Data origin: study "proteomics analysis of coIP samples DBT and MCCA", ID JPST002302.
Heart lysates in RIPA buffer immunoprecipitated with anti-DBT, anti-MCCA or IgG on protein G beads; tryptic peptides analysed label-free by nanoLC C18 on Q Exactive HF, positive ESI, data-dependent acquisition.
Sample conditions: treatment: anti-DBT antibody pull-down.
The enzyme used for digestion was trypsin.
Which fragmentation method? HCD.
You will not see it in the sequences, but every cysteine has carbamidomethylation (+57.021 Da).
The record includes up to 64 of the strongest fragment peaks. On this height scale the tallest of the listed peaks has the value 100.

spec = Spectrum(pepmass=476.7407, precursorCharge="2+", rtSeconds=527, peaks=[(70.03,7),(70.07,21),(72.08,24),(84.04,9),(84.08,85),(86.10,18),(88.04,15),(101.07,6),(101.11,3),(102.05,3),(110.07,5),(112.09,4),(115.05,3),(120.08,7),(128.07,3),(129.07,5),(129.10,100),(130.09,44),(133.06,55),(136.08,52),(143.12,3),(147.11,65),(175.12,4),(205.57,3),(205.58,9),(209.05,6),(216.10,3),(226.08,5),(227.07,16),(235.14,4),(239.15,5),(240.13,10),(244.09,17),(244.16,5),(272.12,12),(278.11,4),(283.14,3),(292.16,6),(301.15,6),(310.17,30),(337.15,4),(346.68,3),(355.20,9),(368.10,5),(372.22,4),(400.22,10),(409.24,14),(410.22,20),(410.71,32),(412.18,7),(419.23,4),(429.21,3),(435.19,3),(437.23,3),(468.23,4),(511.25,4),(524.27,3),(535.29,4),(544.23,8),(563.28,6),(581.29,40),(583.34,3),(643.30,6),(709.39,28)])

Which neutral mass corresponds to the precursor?
Neutral mass: 951.467 Da; formula: (m/z − 1.00728) × 2.

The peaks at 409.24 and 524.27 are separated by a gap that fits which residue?
Gap of 115.03 observed, consistent with residue mass 115.03 for aspartate (D).

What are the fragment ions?
147.11: y1 +K, 310.17: y2 +Y, 409.24: y3 +V, 524.27: y4 +D, 581.29: y5 +G, 709.39: y6 +K, 355.20: y6^2+, 419.23: y7^2+ +Q, 244.09: b2 +DQ, 429.21: b4 +KG, 544.23: b5 +D, 643.30: b6 +V, 129.10: y1-H2O, 130.09: y1-NH3, 292.16: y2-H2O, 563.28: y5-H2O, 346.68: y6-NH3^2+, 410.22: y7-H2O^2+, 410.71: y7-NH3^2+, 226.08: b2-H2O, 227.07: b2-NH3, 412.18: b4-NH3, 88.04: a1, 216.10: a2, 468.23: precursor-NH3^2+, 272.12: internal-GDV, 301.15: internal-KGD, 400.22: internal-KGDV, 435.19: internal-GDVY, 72.08: Imm-V, 84.04: Imm-Q-NH3, 84.08: Imm-K-NH3, 101.07: Imm-Q, 101.11: Imm-K, 136.08: Imm-Y

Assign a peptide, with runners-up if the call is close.
DQKGDVYK (99%)

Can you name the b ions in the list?
b2, b4, b5 and b6.